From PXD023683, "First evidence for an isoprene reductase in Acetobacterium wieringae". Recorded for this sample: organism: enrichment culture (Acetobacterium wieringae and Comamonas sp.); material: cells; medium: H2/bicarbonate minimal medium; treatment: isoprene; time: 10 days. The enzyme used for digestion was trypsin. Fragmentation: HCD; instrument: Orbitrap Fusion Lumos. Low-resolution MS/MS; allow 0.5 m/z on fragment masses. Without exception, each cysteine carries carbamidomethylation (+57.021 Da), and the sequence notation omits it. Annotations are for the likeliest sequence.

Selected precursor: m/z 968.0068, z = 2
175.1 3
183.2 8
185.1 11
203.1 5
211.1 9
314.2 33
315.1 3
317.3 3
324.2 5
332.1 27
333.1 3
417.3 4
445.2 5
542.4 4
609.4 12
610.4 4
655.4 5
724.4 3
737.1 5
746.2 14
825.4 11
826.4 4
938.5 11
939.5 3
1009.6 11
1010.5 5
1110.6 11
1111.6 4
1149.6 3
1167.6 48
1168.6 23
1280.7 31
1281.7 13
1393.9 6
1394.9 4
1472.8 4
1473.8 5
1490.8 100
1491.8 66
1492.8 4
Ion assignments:
y3	317.3
y5	609.4
y6	724.4
y8	938.5
y9	1009.6
y10	1110.6
y11	1167.6
y12	1280.7
y13	1393.9
y14	1490.8
y14²⁺	746.2
b2	203.1
b3	332.1
b4	445.2
b5	542.4
b6	655.4
y11-H2O	1149.6
y14-H2O	1472.8
y14-NH3	1473.8
y14-H2O²⁺	737.1
b2-H2O	185.1
b3-H2O	314.2
a4	417.3
y7 or b8	825.4
y5+i	610.4
y8+i	939.5
y9+i	1010.5
y10+i	1111.6
y11+i	1168.6
y12+i	1281.7
y13+i	1394.9
y14+i	1491.8
Sequences that fit:
- TTEIPILGTAITDYEAAR (firm, 99%)
Mods: none
Elemental formula: C85H139N21O30
Monoisotopic mass: 1933.9997 Da
Precursor error: -0.3 ppm
Backbone bonds with an ion: 12 of 17
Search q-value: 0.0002
Neutral mass: 1933.999 Da